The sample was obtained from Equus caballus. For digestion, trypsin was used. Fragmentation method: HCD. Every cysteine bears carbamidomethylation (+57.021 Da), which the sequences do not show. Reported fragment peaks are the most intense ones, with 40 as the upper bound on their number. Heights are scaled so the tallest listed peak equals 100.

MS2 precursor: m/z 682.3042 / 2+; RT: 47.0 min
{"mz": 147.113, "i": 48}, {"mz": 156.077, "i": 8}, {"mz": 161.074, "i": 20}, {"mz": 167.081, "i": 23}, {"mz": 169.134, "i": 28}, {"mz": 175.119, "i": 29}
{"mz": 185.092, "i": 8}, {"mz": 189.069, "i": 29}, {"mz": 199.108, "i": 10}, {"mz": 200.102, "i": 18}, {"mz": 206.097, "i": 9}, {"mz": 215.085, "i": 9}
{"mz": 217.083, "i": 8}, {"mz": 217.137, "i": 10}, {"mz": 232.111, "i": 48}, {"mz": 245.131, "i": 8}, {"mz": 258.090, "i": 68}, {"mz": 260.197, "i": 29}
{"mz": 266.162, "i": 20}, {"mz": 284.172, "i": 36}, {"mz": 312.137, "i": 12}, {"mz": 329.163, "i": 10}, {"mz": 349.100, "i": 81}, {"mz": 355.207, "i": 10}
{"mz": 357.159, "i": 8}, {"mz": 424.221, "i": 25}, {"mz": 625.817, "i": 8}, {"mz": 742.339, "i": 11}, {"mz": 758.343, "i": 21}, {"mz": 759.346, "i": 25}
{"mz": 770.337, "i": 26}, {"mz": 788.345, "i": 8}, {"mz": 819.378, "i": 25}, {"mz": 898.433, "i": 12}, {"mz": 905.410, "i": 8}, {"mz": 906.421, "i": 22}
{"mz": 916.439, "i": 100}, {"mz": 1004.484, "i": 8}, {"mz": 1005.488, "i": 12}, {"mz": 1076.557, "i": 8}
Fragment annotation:
* 147.113 = y1+
* 284.172 = y2+
* 355.207 = y3+
* 819.378 = y7+
* 916.439 = y8+
* 189.069 = b2+
* 349.100 = b3+
* 266.162 = y2-H2O+
* 898.433 = y8-H2O+
* 161.074 = a2+
* 357.159 = int CVP
Top candidate: GMCVPTMMTAHK, 0.99
Modifications: only the fixed ones; Theoretical neutral mass: 1362.5917 Da; Precursor error: +1.6 ppm; Backbone bonds with an ion: 7 of 11; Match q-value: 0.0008